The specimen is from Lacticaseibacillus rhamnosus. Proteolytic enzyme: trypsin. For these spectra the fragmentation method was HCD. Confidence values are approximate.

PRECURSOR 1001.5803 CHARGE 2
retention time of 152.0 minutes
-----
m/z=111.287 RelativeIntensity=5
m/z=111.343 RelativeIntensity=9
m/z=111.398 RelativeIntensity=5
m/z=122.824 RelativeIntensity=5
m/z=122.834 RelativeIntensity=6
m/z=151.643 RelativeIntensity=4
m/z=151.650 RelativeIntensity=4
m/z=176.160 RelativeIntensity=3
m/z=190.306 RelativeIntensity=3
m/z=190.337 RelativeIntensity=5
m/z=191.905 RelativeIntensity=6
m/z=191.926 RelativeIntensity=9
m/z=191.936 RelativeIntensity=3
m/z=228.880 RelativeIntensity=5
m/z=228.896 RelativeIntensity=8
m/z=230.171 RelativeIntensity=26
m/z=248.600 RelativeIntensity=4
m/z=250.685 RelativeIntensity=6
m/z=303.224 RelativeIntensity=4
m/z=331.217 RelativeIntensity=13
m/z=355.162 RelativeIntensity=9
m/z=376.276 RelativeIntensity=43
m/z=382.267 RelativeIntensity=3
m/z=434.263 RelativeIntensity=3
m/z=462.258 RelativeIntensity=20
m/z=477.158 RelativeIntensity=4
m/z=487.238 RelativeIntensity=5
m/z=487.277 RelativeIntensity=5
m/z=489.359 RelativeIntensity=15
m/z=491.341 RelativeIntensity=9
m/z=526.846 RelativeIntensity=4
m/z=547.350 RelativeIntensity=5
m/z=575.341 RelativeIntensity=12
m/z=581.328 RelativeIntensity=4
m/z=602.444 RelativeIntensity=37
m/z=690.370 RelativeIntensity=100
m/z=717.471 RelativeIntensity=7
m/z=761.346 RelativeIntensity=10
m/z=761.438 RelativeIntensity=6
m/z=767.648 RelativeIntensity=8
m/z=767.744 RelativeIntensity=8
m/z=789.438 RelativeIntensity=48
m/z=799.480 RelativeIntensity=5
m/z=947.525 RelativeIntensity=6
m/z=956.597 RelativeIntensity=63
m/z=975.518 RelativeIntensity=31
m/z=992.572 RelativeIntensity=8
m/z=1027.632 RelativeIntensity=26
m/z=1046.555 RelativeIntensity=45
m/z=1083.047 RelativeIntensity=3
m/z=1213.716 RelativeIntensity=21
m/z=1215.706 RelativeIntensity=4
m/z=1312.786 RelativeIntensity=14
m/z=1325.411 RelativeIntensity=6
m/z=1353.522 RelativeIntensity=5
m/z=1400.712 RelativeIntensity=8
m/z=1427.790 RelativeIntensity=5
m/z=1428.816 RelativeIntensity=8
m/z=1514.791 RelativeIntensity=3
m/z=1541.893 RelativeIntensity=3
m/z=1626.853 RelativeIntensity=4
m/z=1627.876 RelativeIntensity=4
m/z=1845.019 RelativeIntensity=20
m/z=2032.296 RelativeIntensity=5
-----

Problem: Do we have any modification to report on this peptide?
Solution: Yes. Modification list: a TMT 6/10/11-plex tag on the N-terminus and a TMT 6/10/11-plex tag on K14.

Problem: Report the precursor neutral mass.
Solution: Multiplying (m/z − 1.00728) by 2 gives a neutral mass of 2001.146 Da.

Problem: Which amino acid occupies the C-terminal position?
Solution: Lysine, K.

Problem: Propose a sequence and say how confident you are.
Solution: (+229.16)-TMLDVWAPAADLIK(+229.16)
Match confidence: very strong
Not ruled out: none close

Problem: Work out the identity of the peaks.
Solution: 230.171 -> tag ion, 303.224 -> a1, 331.217 -> b1, 355.162 -> PAAD internal, 376.276 -> y1, 434.263 -> a2, 462.258 -> b2, 489.359 -> y2, 547.350 -> a3, 575.341 -> b3, 581.328 -> PAADLI internal, 602.444 -> y3, 690.370 -> b4, 717.471 -> y4, 761.438 -> a5, 789.438 -> b5, 947.525 -> a6, 956.597 -> y7, 975.518 -> b6, 992.572 -> p-H2O(2+), 1027.632 -> y8, 1046.555 -> b7, 1213.716 -> y9, 1312.786 -> y10, 1400.712 -> b11

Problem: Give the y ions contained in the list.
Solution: y1, y2, y3, y4, y7, y8, y9 and y10.

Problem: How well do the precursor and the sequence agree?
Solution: The deviation from the calculated m/z of 1001.5760 is +4.3 ppm.